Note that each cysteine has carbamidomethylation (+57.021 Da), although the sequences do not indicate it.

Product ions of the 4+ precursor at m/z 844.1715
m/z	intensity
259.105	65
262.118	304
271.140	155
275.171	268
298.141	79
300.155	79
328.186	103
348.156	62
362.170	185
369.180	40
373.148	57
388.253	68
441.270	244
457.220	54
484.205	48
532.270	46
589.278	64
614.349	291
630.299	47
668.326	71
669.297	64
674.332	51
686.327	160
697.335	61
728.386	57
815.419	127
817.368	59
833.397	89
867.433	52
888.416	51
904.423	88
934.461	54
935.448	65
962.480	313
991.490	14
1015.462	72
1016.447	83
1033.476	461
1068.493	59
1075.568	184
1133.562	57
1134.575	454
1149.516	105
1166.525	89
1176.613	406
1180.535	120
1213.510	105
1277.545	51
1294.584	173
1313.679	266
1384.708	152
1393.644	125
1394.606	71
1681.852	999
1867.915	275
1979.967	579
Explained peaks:
- 275.171: y3
- 388.253: y4
- 614.349: y6
- 728.386: y7
- 815.419: y8
- 962.480: y9
- 1075.568: y10
- 1176.613: y11
- 1313.679: y12
- 1384.708: y13
- 1681.852: y16
- 1867.915: y18
- 934.461: y18(2+)
- 271.140: b3
- 457.220: b4
- 686.327: b6
- 833.397: b7
- 904.423: b8
- 1033.476: b9
- 1180.535: b10
- 1294.584: b11
- 1393.644: b12
- 668.326: b6-H2O
- 669.297: b6-NH3
- 1015.462: b9-H2O
- 1016.447: b9-NH3
- 1277.545: b11-NH3
- 262.118: FN internal
- 298.141: PEA internal
- 300.155: LAD internal
- 348.156: FAE internal
Assignment: VGNWTQFAEFNVLADPEAAHTIFSNPELAGK [secure, 99%]
Modifications: none; Molecular formula: C154H225N39O47; Theoretical neutral mass: 3372.6415 Da; Share of listed intensity explained: 67%; Neutral mass: 3372.657 Da

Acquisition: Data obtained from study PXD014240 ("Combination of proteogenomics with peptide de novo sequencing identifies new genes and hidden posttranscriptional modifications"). The analysed material came from Sordaria macrospora. Recorded for this sample: strain: R19027 (wild type); genotype: wild type; genome: PRJNA391581; material: mycelium; time: 7 days; medium: BMM liquid medium; method: trypsin digestion, pH 8. Digested with trypsin.